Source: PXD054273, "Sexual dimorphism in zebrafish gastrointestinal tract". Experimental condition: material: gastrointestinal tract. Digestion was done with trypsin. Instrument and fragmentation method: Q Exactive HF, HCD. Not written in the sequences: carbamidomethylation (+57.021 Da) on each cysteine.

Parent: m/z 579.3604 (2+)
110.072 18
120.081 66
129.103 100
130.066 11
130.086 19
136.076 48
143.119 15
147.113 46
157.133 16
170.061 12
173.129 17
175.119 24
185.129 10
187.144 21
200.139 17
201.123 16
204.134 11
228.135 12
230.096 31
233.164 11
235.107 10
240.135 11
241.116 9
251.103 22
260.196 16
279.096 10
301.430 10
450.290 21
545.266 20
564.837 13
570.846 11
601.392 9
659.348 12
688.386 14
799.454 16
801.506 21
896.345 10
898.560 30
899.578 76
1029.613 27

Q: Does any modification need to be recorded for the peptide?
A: No, nothing to report.

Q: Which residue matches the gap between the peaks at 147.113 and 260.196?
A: The separation is 113.083, consistent with leucine or isoleucine (L/I) at residue mass 113.084.

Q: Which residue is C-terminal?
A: Lysine (K)

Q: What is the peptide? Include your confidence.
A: KEVTVLEVIK
Confidence: 99%
Not ruled out: -

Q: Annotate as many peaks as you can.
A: {"129.103": "y1-18", "130.086": "y1-17", "147.113": "y1", "240.135": "b2-18", "241.116": "b2-17", "260.196": "y2", "570.846": "precursor-17^2+", "601.392": "y5", "799.454": "b7", "801.506": "y7", "1029.613": "y9"}

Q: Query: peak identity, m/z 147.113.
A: You are looking at y1 at m/z 147.113, which corresponds to the last residue (K), charge 1+.

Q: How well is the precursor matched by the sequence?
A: Error -0.4 ppm vs. calculated m/z 579.3606.

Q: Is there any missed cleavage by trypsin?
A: Number missed: 1, directly after K1.

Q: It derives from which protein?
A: Major vault protein (mvp, Q6P3L0), residues 159 to 168.